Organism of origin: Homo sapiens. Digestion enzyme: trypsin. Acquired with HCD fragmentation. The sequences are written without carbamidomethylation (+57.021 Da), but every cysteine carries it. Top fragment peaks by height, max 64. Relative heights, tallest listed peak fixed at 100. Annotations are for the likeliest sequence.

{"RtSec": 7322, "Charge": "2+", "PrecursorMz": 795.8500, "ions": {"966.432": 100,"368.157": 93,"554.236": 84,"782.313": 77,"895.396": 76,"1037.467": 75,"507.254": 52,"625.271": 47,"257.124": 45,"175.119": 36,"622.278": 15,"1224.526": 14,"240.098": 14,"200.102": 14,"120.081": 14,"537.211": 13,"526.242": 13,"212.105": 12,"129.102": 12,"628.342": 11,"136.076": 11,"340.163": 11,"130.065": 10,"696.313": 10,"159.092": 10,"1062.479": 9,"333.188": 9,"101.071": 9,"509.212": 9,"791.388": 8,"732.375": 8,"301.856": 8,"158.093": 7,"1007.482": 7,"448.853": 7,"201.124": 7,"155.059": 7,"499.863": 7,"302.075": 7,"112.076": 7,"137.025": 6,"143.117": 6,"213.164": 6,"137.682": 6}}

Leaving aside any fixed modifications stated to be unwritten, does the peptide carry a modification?
Reportable modification: yes; cyclisation to pyroglutamate on the N-terminus.

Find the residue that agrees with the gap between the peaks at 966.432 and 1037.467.
The separation is 71.035, consistent with alanine (A) at residue mass 71.037.

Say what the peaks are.
101.071 is imm Q | 158.093 is y1-NH3 | 159.092 is imm W | 175.119 is y1 | 200.102 is int AQ | 212.105 is a3 | 240.098 is b3 | 257.124 is int GAQ | 333.188 is y3 | 340.163 is a4 | 368.157 is b4 | 507.254 is y5 | 526.242 is a5 | 537.211 is b5-NH3 | 554.236 is b5 | 622.278 is y6 | 625.271 is b6 | 696.313 is b7 | 782.313 is y7 | 791.388 is b8-H2O | 895.396 is y8 | 966.432 is y9 | 1037.467 is y10

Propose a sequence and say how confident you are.
[Gln->pyro-Glu]-QGAQWAALCDSSSAR
Assignment confidence: 99%

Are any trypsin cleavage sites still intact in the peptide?
Missed cleavages: none.

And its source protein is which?
T-cell surface glycoprotein CD5 (CD5, P06127), residues 293 to 307.

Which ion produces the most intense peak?
Ion y9 is the peak at m/z 966.432: the last 9 residues (ALCDSSSAR), charge 1+.

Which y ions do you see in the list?
y1, y3, y5, y6, y7, y8, y9 and y10.